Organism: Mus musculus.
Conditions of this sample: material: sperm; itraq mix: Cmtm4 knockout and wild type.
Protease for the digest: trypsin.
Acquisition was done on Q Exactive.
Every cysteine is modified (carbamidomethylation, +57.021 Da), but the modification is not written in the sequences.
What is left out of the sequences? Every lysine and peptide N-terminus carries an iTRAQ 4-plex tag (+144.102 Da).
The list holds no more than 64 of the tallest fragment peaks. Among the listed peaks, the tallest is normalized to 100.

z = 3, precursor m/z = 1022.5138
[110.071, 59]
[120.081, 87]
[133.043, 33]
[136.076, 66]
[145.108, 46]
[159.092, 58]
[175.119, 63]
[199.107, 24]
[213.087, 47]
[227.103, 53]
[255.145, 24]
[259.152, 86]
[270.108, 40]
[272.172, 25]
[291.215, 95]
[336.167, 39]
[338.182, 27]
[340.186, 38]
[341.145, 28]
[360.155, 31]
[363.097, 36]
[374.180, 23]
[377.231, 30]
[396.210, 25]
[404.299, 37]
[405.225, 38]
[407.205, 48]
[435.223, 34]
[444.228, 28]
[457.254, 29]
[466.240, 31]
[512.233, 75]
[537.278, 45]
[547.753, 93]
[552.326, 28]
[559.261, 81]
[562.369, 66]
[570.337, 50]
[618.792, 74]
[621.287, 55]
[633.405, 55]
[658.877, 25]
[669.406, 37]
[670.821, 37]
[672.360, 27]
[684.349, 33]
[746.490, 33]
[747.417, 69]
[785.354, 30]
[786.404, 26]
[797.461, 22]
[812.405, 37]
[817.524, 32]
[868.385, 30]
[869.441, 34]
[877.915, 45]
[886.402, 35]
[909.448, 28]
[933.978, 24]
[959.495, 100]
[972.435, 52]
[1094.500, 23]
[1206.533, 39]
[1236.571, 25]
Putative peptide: NHYLNTYEGLVELESSLPDFVTQPR
Conf.: 90%
Modified residues: only the fixed ones
Elemental formula: C135[13C]3H209N34[15N]O44
Theoretical neutral mass: 3064.5264 Da
Precursor error: -2.2 ppm
Intensity explained: 33%
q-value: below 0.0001
Protein: Cilia- and flagella-associated protein 91 (Cfap91, Q8BRC6)
Residues: 392-416
Precursor neutral mass: 3064.520 Da
Labelled peaks: 959.495: y8; 120.081: imm F; 259.152: b1; 618.792: b9(2+); 747.417: y6; 136.076: imm Y; 175.119: y1; 110.071: imm H; 145.108: intact tag; 869.441: b6-18; 435.223: b6-18(2+); 360.155: internal-PDF; 444.228: b6(2+); 672.360: b4; 786.404: b5; 1236.571: b9; 272.172: y2; 396.210: b2; 255.145: y2-17